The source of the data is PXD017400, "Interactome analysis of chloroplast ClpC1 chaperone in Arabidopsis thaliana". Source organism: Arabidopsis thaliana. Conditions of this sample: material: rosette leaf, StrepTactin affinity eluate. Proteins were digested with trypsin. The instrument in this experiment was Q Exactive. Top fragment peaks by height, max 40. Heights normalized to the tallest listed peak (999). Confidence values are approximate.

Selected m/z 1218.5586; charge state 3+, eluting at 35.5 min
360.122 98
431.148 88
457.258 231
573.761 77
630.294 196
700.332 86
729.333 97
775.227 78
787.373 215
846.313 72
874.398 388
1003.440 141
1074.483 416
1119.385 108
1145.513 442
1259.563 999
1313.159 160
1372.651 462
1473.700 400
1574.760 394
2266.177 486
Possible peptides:
1) MEGAADQTTK(ac)ALSELAMDSSTTLNAAESSAGDGAGPR	85%
Mods: acetylation on K10 | Calculated mass: 3652.6469 Da | Error: +1.9 ppm | Intensity explained: 81% | Organism: Arabidopsis thaliana | Precursor neutral mass: 3652.654 Da | Residues the ladder does not order: M1-A11, S13-S20, A30-D32, G33-R37
Fragment assignments:
- y14, 1259.56
- y15, 1372.65
- y13, 1145.51
- y12, 1074.48
- y16, 1473.70
- y17, 1574.76
- y10, 874.40
- y5, 457.26
- y9, 787.37
- b12++, 630.29
- y11, 1003.44
- b14-H2O++, 729.33
- y8, 700.33
- b11++, 573.76